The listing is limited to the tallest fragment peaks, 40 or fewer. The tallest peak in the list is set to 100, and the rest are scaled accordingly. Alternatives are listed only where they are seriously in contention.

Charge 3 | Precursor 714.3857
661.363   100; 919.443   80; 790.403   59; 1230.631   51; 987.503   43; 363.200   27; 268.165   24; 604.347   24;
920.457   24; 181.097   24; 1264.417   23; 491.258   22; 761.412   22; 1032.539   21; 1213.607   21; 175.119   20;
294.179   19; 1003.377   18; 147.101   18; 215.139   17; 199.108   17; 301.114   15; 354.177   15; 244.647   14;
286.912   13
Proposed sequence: AGDGVLATLLPTLEEGLQTSR
Confidence: confident, 99%
Other contenders: none
Molecular formula: C92H157N25O33
Calculated monoisotopic mass: 2140.1376 Da
Precursor error: -1.1 ppm
Intensity explained: 68%
Protein match: eIF-2-alpha kinase activator GCN1 (MMYC01_202657, A0A175WD14)
Position in protein: 1930-1950
Organism: Madurella mycetomatis
Precursor neutral mass: 2140.135 Da
Stretches of unproven order: A1-G4, V5-L10, P11-T12, T19-S20
Peak annotations: y(1) 175.119 | internal PT-H2O 181.097 | internal PT 199.108 | internal TL 215.139 | b(4) 301.114 | y(3) 363.200 | y(4) 491.258 | y(5) 604.347 | y(6) 661.363 | y(7) 790.403 | y(8) 919.443 | y(9) 1032.539 | y(11)-NH3 1213.607 | y(11) 1230.631

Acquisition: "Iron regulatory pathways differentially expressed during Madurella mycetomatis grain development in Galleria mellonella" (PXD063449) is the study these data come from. Sample source (organism): Madurella mycetomatis. Sample details: strain: MM55; material: mycelia; treatment: iron limitation; time: 7 days; medium: iron-deplete yeast nitrogen base with glucose and glutamine, pH 6.5; extract: SDS lysate, FASP tryptic digest. Cleavage enzyme: trypsin. The mass spectrometer used was Q Exactive, with HCD as the fragmentation method.